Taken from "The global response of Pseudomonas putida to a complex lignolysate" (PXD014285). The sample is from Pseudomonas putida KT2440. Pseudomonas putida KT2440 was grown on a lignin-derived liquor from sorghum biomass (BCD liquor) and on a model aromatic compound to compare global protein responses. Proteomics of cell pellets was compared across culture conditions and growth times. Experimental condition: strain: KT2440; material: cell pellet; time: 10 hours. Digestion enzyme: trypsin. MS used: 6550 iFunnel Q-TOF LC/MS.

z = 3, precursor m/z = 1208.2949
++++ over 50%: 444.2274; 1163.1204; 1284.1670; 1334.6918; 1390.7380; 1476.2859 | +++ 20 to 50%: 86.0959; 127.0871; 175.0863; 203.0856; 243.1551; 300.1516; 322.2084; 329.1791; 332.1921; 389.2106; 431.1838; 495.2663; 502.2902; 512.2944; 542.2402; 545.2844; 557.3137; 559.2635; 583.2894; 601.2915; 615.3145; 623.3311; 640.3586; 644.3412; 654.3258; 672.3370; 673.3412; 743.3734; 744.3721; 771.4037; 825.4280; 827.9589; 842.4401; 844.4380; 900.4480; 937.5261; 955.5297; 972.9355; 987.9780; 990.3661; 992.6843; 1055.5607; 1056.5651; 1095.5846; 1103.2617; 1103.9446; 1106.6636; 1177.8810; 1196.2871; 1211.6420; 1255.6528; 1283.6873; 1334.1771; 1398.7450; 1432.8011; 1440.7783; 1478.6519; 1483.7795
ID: AMLQDIAVLTGGQ[Deamidated]VISEEIGLSLETATLEHLGNAK (fair)
Explained peaks: y26(2+) 1334.69 | b4 444.23 | y25(2+) 1284.17 | y29(2+) 1476.29 | b5 559.26 | imm. L/I 86.10 | b8 842.44 | b2 203.09 | b6 672.34 | b14 1398.75 | y28(2+) 1440.78 | b7 743.37 | b8-NH3 825.43 | a6 644.34 | y5 502.29 | b11-H2O 1095.58 | y3 332.19 | b9 955.53 | b9-H2O 937.53 | y24(2+) 1255.65 | y4 389.21 | y14 1483.78 | b10 1056.57 | b6-H2O 654.33